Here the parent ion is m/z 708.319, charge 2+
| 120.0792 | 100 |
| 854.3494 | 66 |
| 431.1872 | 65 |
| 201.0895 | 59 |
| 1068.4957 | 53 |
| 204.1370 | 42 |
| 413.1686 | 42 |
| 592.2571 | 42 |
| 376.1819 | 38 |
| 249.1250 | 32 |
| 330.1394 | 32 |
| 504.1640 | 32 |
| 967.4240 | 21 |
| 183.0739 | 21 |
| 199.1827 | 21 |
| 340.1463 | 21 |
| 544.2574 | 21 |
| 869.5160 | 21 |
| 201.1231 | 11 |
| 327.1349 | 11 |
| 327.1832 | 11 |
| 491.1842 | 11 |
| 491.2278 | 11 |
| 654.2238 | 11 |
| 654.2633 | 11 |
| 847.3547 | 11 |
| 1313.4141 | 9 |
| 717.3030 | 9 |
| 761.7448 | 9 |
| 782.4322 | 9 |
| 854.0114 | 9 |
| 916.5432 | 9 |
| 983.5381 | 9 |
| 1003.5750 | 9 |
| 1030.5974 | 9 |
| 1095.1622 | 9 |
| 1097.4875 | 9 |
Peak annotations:
204.1370,y(2)+ +GK
376.1819,y(4)+ +GD
592.2571,y(6)+ +TD
854.3494,y(8)+ +FD
967.4240,y(9)+ +L
1068.4957,y(10)+ +T
201.0895,b(2)+ +EA
1097.4875,b(10)+
183.0739,b(2)-H2O+
330.1394,b(3)-H2O+
431.1872,b(4)-H2O+
249.1250,int FT
120.0792,immonium F
Sequences that fit:
#1 EAFTLFDTDGDGK (0.99)
Mods: none
Calculated monoisotopic mass: 1414.6252 Da
Explained intensity: 64%
Bond coverage: 8 of 12
Protein match: Probable calcium-binding protein CML13 (LOC101492145, A0A1S2YXU5)
Location: 15-27
Species: Cicer arietinum
Measured neutral mass: 1414.623 Da

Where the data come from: Species: Cicer arietinum. Proteolysis was carried out with trypsin. Analysis was carried out on TripleTOF 6600.